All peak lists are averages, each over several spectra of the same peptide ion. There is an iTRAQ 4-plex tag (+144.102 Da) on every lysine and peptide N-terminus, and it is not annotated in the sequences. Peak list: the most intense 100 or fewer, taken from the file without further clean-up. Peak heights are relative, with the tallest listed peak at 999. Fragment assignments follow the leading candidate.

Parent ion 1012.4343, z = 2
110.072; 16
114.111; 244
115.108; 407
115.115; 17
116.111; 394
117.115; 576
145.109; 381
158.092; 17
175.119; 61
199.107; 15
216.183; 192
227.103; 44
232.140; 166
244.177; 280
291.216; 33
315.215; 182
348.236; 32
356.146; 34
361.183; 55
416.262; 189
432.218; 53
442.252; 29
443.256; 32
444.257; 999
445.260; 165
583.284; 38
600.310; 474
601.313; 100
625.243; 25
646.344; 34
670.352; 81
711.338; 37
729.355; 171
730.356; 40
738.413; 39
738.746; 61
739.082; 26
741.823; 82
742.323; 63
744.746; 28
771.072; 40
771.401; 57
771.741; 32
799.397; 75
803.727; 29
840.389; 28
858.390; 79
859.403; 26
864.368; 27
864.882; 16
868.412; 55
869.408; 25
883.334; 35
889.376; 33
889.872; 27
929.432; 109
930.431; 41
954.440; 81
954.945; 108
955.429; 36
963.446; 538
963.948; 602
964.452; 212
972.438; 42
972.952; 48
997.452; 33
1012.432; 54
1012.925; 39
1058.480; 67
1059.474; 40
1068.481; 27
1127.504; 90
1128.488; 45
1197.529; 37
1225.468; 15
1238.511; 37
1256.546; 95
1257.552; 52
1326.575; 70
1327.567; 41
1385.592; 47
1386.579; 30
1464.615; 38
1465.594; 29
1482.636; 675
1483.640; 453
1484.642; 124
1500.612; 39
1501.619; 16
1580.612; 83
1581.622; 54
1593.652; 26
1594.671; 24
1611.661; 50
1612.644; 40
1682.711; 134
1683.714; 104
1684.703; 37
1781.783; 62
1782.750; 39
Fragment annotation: 114.111 = reporter, 115.108 = reporter, 115.115 = reporter, 116.111 = reporter, 117.115 = reporter, 145.109 = intact tag, 158.092 = y1-17, 175.119 = y1, 199.107 = internal EP-28, 216.183 = a1, 227.103 = internal EP, 232.140 = y2, 244.177 = b1, 315.215 = b2, 356.146 = internal EPE, 361.183 = y3, 416.262 = a3, 432.218 = y4, 444.257 = b3, 445.260 = b3 isotope, 583.284 = y6-17, 600.310 = y6, 601.313 = y6 isotope, 670.352 = b5, 711.338 = y7-18, 729.355 = y7, 730.356 = y7 isotope, 741.823 = y14-98^2, 742.323 = y14-98^2 isotope, 771.401 = a6, 799.397 = b6, 840.389 = y8-18, 858.390 = y8, 859.403 = y8 isotope, 868.412 = b7-98, 869.408 = b7-98 isotope, 929.432 = y9, 930.431 = y9 isotope, 963.446 = precursor-98^2, 963.948 = precursor-98^2 isotope, 964.452 = precursor-98^2 2nd isotope, 997.452 = b8-98, 1012.432 = precursor^2, 1012.925 = precursor^2 isotope, 1058.480 = y10, 1059.474 = y10 isotope, 1127.504 = y11-98, 1197.529 = b10-98, 1225.468 = y11, 1256.546 = y12-98, 1257.552 = y12-98 isotope, 1326.575 = b11-98, 1327.567 = b11-98 isotope, 1385.592 = y13-98, 1386.579 = y13-98 isotope, 1482.636 = y14-98, 1483.640 = y14-98 isotope, 1484.642 = y14-98 2nd isotope, 1580.612 = y14, 1581.622 = y14 isotope, 1682.711 = y16-98, 1683.714 = y16-98 isotope, 1684.703 = y16-98 2nd isotope
Peptide: VAEPEES(ph)EAEEPAAEGR (confident, 99%)
Calculated mass: 2022.8541 Da
Explained intensity: 88%
Bonds covered: 14 of 16
Protein: Matrix-remodeling-associated protein 7 (Mxra7, Q9CZH7)
Protein positions: 73-89
Species: Mus musculus

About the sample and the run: The sample was taken from Mus musculus. The fragments were produced by HCD.